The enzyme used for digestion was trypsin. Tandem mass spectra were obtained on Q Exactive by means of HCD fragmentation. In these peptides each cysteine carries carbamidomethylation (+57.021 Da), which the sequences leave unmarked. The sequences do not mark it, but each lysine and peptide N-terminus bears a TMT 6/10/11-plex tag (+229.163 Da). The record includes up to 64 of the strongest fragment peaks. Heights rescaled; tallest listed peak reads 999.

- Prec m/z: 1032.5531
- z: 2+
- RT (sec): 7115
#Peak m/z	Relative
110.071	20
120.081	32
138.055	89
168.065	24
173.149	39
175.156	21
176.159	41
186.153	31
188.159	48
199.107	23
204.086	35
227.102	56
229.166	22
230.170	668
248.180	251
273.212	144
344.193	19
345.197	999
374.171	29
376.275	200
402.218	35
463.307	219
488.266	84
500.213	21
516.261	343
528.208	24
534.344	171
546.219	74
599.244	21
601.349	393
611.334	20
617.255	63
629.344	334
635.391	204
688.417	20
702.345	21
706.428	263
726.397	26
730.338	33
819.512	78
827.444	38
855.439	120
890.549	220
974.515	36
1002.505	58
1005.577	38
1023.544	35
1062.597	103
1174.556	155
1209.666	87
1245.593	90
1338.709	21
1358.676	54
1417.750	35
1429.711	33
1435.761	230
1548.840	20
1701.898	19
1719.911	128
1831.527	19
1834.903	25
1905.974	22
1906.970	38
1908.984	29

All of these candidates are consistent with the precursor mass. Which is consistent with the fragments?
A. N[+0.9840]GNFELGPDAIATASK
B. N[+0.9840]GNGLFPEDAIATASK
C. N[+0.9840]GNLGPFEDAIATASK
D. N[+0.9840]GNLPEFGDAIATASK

Answer: D
Matching the b and y ions to the spectrum gives 17 for A, 17 for B, 19 for C and 25 for D.

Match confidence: 99%
Peak annotations:
120.081: immonium F
199.107: internal PE-CO
227.102: internal PE
230.170: intact tag
345.197: b1
374.171: internal PEF
376.275: y1
402.218: b2
463.307: y2
488.266: a3
516.261: b3
534.344: y3
546.219: internal PEFGD
601.349: a4
611.334: b4-H2O
617.255: internal PEFGDA
629.344: b4
635.391: y4
688.417: y5-H2O
706.428: y5
726.397: b5
819.512: y6
827.444: a6
855.439: b6
890.549: y7
974.515: a7
1002.505: b7
1005.577: y8
1023.544: p-H2O 2+
1062.597: y9
1174.556: b9
1209.666: y10
1245.593: b10
1338.709: y11
1358.676: b11
1417.750: y12-H2O
1429.711: b12
1435.761: y12
1548.840: y13
1701.898: y15-H2O
1719.911: y15